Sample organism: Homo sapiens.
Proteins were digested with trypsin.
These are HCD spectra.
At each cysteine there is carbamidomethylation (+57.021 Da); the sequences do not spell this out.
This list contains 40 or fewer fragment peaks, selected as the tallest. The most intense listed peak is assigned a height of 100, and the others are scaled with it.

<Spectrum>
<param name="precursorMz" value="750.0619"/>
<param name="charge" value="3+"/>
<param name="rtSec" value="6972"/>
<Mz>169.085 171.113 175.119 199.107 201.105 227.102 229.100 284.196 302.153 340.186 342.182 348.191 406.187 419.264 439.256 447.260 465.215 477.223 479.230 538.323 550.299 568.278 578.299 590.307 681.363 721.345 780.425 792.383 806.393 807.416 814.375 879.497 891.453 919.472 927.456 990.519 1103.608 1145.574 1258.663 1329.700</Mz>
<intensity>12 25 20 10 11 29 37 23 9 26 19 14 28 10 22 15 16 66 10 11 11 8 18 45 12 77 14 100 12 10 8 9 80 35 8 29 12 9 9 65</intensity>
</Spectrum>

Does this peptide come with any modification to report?
None to report.

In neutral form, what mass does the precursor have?
By the relation M = (m/z − 1.00728) × 3, M is 2247.164 Da.

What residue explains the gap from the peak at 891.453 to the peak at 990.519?
The observed gap, 99.066, agrees with the residue mass of valine (V), 99.068.

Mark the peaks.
{"175.119": "y1", "406.187": "y3", "477.223": "y4", "590.307": "y5", "721.345": "y6", "792.383": "y7", "891.453": "y8", "990.519": "y9", "1103.608": "y10", "1329.700": "y12", "171.113": "b2", "284.196": "b3", "447.260": "b4", "578.299": "b5", "806.393": "b7", "919.472": "b8", "1145.574": "b10", "1258.663": "b11", "419.264": "a4", "199.107": "int PE-28", "201.105": "int MP-28", "227.102": "int PE", "229.100": "int MP", "302.153": "int VAM", "340.186": "int IPE", "342.182": "int PMI", "348.191": "int AIY", "439.256": "int PELV", "479.230": "int AIYM", "538.323": "int PELVV", "568.278": "int PMIPE", "681.363": "int PMIPEL"}

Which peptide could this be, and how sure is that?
{"VAIYMPMIPELVVAMLACAR": "99%"}